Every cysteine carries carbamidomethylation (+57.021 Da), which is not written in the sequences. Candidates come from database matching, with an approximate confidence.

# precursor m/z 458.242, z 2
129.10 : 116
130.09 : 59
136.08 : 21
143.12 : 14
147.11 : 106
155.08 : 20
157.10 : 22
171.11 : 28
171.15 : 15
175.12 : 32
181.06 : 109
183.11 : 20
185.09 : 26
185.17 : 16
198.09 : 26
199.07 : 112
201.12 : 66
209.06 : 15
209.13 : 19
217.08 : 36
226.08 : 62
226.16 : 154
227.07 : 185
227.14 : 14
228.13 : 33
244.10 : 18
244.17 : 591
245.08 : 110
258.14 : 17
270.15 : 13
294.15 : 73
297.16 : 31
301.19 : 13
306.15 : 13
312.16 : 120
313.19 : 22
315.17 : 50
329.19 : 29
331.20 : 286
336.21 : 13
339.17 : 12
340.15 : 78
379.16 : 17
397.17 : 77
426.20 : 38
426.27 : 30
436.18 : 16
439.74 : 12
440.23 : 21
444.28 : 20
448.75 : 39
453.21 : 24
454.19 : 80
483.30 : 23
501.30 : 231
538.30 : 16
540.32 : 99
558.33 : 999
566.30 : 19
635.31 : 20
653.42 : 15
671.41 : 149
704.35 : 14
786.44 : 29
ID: Q[Deamidated]DIGGLSPK
Conf.: 85%
Competing matches: QDIGGLSPK at M+1 - 15%
The 1 Da shift has two readings: isotope or deamidation.
Formula: C39H66N10O15 | Matched intensity: 79% | Backbone bonds with an ion: 8 of 8 | Taxon: Homo sapiens
Ion assignments, taking the likeliest candidate: y1-H2O = 129.10 | y1-NH3 = 130.09 | int(IG-CO) = 143.12 | y1 = 147.11 | int(SP-CO) = 157.10 | int(IG) = 171.11 | int(LS-H2O) = 183.11 | int(SP) = 185.09 | int(LS) = 201.12 | a2 = 217.08 | y2-H2O = 226.16 | b2-H2O = 227.07 | y2-NH3 = 227.14 | int(IGG) = 228.13 | y2 = 244.17 | b2 = 245.08 | int(GLS) = 258.14 | y3-H2O = 313.19 | int(GGLS) = 315.17 | y3 = 331.20 | y7++ = 336.21 | b3-H2O = 340.15 | b4-H2O = 397.17 | y4-H2O = 426.27 | y4 = 444.28 | b5-H2O = 454.19 | y5-H2O = 483.30 | y5 = 501.30 | y6-H2O = 540.32 | y6 = 558.33 | y7 = 671.41 | y8 = 786.44

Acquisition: Sample organism: Homo sapiens. Digestion of the proteins employed trypsin. Fragmentation was done with HCD.